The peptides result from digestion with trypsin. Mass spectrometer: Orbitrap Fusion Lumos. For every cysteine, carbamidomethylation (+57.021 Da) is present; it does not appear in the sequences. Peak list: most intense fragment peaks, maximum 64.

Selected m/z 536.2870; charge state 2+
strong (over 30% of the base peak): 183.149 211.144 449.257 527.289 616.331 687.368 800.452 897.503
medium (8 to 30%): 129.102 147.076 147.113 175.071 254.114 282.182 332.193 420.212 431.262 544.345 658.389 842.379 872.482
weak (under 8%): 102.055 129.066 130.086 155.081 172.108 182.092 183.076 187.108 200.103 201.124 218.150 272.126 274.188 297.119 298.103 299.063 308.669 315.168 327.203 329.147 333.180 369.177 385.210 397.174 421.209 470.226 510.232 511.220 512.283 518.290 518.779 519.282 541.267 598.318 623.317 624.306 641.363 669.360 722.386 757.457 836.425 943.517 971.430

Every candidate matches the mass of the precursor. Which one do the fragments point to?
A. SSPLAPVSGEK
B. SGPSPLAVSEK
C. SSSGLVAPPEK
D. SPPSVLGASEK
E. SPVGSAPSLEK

A

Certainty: high
Fragment ions: y1 (147.11), y3 (333.18), y4 (420.21), y5 (519.28), y6 (616.33), y6++ (308.67), y7 (687.37), y8 (800.45), y9 (897.50), y9++ (449.26), b2 (175.07), b3 (272.13), b4 (385.21), y1-H2O (129.10), y1-NH3 (130.09), y3-H2O (315.17), y6-H2O (598.32), y7-H2O (669.36), b3-H2O (254.11), a2 (147.08), p-H2O++ (527.29), int(PL-CO) (183.15), int(VS) (187.11), int(PL) (211.14), int(PLA) (282.18), int(PVSGE) (470.23), immonium E (102.06)
Further peaks fit a co-eluting peptide: QADVNLVNAK/2 at m/z 536.29, with b2 (200.10), y2 (218.15), y3 (332.19), y4 (431.26), y5 (544.35), y6 (658.39), y7 (757.46), y8 (872.48), y9 (943.52)